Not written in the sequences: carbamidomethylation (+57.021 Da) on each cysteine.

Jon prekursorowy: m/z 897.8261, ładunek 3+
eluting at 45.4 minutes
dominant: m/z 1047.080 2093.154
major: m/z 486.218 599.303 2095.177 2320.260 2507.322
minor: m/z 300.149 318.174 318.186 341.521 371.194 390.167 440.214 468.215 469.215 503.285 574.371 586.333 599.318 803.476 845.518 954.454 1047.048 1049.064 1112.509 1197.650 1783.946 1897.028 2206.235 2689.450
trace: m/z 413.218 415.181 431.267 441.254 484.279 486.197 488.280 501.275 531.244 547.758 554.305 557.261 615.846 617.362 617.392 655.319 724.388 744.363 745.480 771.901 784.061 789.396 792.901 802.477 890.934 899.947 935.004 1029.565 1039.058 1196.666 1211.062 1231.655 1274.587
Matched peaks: y5 574.371; y8 845.518; y17 1783.946; y18 1897.028; y20 2093.154; y20^2 1047.080; y21 2206.235; y23^2 1196.666; y24 2507.322; b4 371.194; b5 486.218; b6 599.303; internal LDAD 415.181; internal PVIM 441.254
First choice: ALDADLPVIMISGHGNIETAVSAIKR - 90%
Elemental formula: C117H199N33O37S; Calculated mass: 2690.4425 Da; Intensity explained: 53%; Source protein: Nitrogen assimilation regulatory protein ntrX (ntrX, A0A0H3C963); Protein positions: 72-97; Taxon: Caulobacter vibrioides

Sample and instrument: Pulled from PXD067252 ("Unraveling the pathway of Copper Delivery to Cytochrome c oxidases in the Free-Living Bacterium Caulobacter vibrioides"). This sample is of Caulobacter vibrioides NA1000 origin. The sample: strain: NA1000; material: whole cells. The proteins were cleaved with trypsin. Note that the instrument was timsTOF Pro.